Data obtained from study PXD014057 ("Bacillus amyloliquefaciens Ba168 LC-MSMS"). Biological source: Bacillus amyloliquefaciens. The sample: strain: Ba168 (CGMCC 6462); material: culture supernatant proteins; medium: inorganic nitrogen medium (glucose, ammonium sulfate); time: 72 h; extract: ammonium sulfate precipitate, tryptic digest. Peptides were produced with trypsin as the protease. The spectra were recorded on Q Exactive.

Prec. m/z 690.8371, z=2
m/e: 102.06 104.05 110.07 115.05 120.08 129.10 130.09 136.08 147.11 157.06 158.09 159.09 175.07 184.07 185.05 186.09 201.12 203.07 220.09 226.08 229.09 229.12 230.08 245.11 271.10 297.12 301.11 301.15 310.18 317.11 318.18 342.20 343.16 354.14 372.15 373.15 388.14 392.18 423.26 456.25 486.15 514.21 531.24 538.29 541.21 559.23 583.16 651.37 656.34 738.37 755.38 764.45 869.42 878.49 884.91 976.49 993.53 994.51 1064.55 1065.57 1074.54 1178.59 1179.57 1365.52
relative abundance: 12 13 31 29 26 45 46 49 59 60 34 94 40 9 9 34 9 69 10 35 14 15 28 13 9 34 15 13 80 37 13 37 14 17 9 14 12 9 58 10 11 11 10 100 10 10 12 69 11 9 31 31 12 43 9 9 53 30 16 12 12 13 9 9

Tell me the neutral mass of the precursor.
The value is 1379.660 Da, the product of (m/z − 1.00728) and 2.

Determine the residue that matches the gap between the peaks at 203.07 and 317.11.
Delta = 114.04; match: asparagine (N) (residue mass 114.04).

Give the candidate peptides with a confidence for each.
SDNADNLIDLYK
Confidence: confident, 99%
Also possible: none

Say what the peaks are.
y1-H2O+ at 129.10; y1-NH3+ at 130.09; imm Y at 136.08; y1+ at 147.11; int NA-CO at 158.09; a2+ at 175.07; b2-H2O+ at 185.05; int NA at 186.09; int ID-CO at 201.12; b2+ at 203.07; int ID at 229.12; int DN at 230.08; int DNA at 301.11; y2+ at 310.18; b3+ at 317.11; int LID at 342.20; int DNL at 343.16; b4+ at 388.14; int DLY at 392.18; y3+ at 423.26; int DNLI at 456.25; b5-NH3+ at 486.15; y4+ at 538.29; y5+ at 651.37; y6+ at 764.45; y7+ at 878.49; y8-NH3+ at 976.49; y8+ at 993.53; y9+ at 1064.55; y10+ at 1178.59